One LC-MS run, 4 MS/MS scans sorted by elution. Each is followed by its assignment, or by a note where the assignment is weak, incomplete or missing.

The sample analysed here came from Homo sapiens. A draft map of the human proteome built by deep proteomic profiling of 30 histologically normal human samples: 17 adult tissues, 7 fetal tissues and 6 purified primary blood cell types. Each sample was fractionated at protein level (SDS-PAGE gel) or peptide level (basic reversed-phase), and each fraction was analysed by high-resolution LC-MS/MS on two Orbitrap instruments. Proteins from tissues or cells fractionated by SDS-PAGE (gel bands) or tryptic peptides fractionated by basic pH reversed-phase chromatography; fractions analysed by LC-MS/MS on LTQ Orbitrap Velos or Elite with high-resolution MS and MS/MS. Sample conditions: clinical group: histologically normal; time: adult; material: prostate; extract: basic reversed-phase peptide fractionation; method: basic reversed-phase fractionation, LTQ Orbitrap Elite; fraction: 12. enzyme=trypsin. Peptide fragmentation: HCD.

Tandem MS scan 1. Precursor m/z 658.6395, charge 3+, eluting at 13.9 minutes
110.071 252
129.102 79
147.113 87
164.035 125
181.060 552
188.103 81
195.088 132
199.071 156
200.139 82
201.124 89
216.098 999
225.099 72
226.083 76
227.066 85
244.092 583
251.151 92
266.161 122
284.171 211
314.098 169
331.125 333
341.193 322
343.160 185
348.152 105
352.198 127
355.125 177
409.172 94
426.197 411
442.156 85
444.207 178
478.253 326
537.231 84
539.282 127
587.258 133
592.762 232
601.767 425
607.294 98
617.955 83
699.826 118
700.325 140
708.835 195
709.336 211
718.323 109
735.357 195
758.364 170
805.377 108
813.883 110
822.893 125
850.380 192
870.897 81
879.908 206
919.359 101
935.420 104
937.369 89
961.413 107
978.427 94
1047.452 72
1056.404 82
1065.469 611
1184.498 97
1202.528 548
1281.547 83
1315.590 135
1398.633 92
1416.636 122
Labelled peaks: 147.113 = y1+ +K, 284.171 = y2+ +H, 341.193 = y3+ +G, 478.253 = y4+ +H, 607.294 = y5+ +E, 735.357 = y6+ +Q, 850.380 = y7+ +D, 1065.469 = y9+ +SQ, 1202.528 = y10+ +H, 601.767 = y10++, 708.835 = y12++ +TI, 758.364 = y13++ +V, 879.908 = y15++ +N[Deamidated]Q, 216.098 = b2+ +SQ, 331.125 = b3+ +N[Deamidated], 129.102 = y1-H2O+, 266.161 = y2-H2O+, 718.323 = y6-NH3+, 961.413 = y8-NH3+, 1047.452 = y9-H2O+, 592.762 = y10-H2O++, 699.826 = y12-H2O++, 700.325 = y12-NH3++, 813.883 = y14-NH3++, 870.897 = y15-H2O++, 935.420 = y16-NH3++, 199.071 = b2-NH3+, 314.098 = b3-NH3+, 442.156 = b4-NH3+, 188.103 = a2+, 195.088 = int(HG), 201.124 = int(VT), 225.099 = int(HS), 244.092 = int(QN[Deamidated]), 251.151 = int(IH), 343.160 = int(N[Deamidated]QV), 352.198 = int(TIH), 444.207 = int(N[Deamidated]QVT), 110.071 = H immonium, 709.336 = y12++ M+1
Shortlist:
* SQN[Deamidated]QVTIHSQDQEHGHK: probable, 95%
From protein: Semenogelin-2 (SEMG2, Q02383)

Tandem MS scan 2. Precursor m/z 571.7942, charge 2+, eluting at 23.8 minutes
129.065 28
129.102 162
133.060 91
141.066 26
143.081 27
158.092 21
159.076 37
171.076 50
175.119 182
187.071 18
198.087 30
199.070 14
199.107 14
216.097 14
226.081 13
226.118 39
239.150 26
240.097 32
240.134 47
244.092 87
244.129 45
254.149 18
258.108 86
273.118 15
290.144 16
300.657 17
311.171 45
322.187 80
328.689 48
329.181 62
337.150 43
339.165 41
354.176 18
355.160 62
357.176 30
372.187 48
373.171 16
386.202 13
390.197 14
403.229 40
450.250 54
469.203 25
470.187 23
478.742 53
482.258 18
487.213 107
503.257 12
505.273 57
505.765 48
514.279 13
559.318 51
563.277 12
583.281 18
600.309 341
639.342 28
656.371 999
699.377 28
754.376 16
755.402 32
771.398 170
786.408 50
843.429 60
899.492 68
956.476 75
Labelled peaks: 175.119 = y1+ +R, 290.144 = y2+ +D, 403.229 = y3+ +L, 559.318 = y5+ +GV, 656.371 = y6+ +P, 328.689 = y6++, 771.398 = y7+ +D, 386.202 = y7++, 899.492 = y8+ +K, 450.250 = y8++, 514.279 = y9++ +Q, 244.092 = b2+ +N[Deamidated]Q, 372.187 = b3+ +K, 487.213 = b4+ +D, 158.092 = y1-NH3+, 273.118 = y2-NH3+, 639.342 = y6-NH3+, 754.376 = y7-NH3+, 505.273 = y9-H2O++, 505.765 = y9-NH3++, 226.081 = b2-H2O+, 354.176 = b3-H2O+, 355.160 = b3-NH3+, 469.203 = b4-H2O+, 470.187 = b4-NH3+, 216.097 = a2+, 563.277 = p-NH3++, 244.129 = int(KD), 254.149 = int(PGV), 482.258 = int(PGVLD)
Shortlist:
* N[Deamidated]QKDPGVLDR: probable, 95%
* NQ[Deamidated]KDPGVLDR: outside chance, 5%
From protein: Protein S100-A11 (S100A11, P31949)

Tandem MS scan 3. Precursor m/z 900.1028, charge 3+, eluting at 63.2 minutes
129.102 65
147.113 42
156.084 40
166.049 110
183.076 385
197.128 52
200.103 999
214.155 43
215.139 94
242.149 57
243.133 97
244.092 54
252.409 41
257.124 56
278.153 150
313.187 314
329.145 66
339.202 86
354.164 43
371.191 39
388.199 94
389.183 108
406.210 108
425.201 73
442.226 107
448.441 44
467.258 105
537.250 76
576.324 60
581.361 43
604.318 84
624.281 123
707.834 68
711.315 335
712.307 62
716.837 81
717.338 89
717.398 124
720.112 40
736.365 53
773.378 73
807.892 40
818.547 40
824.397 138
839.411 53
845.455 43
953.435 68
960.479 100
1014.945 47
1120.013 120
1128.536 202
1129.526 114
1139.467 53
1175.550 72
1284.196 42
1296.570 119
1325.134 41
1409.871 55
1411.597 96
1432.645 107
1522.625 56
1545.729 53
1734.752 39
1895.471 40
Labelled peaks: 147.113 = y1+ +K, 278.153 = y2+ +M, 406.210 = y3+ +Q, 537.250 = y4+ +M, 624.281 = y5+ +S, 711.315 = y6+ +S, 824.397 = y7+ +I, 953.435 = y8+ +E, 1296.570 = y11+ +SQQ, 1411.597 = y12+ +D, 1128.536 = y19++, 200.103 = b2+ +AQ, 313.187 = b3+ +L, 442.226 = b4+ +E, 129.102 = y1-H2O+, 388.199 = y3-H2O+, 389.183 = y3-NH3+, 1522.625 = y13-NH3+, 1014.945 = y17-NH3++, 1120.013 = y19-NH3++, 183.076 = b2-NH3+, 425.201 = b4-NH3+, 736.365 = b13-NH3++, 214.155 = int(QL-CO), 215.139 = int(LE-CO), 242.149 = int(QL), 243.133 = int(LE), 244.092 = int(QD), 257.124 = int(QQ), 339.202 = int(PLQ), 371.191 = int(QLE), 467.258 = int(PLQQ), 604.318 = int(PLQQH), 717.398 = int(PLQQHL)
Shortlist:
* AQLEPLQQHLQDSQQEISSMQMK selected as M+1: probable, 90%
From protein: Epidermal growth factor receptor substrate 15 (EPS15, P42566)

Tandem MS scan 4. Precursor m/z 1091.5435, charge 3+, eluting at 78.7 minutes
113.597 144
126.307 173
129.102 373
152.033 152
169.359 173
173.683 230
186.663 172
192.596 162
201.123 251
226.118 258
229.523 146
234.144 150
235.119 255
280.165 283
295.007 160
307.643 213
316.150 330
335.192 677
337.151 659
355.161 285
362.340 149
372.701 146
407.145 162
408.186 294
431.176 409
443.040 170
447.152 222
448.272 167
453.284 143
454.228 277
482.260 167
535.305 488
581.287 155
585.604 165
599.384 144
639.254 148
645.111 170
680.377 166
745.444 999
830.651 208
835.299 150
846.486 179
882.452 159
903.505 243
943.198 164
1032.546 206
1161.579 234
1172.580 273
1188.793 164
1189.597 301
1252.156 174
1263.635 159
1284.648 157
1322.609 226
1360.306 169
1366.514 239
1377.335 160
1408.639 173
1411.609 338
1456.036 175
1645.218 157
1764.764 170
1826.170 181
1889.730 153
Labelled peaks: 234.144 = y2+ +SK, 335.192 = y3+ +T, 448.272 = y4+ +I, 535.305 = y5+ +S, 745.444 = y7+ +PL, 846.486 = y8+ +T, 903.505 = y9+ +G, 1032.546 = y10+ +E, 1161.579 = y11+ +E, 581.287 = y11++, 1408.639 = y13+ +SC[Carbamidomethyl], 355.161 = b3+ +EPQ, 129.102 = y1-H2O+, 337.151 = b3-H2O+, 408.186 = b4-H2O+, 1189.597 = b11-H2O+, 316.150 = int(DLS), 431.176 = int(DSLD), 454.228 = int(PQLD)
Shortlist:
* EPQAKPQLDLSIDSLDLSC[Carbamidomethyl]EEGTPLSITSK selected as M+1: favoured, 65%
* EPQAKPQ[Deamidated]LDLSIDSLDLSC[Carbamidomethyl]EEGTPLSITSK: outside chance, 25%
From protein: Nuclear mitotic apparatus protein 1 (NUMA1, Q14980)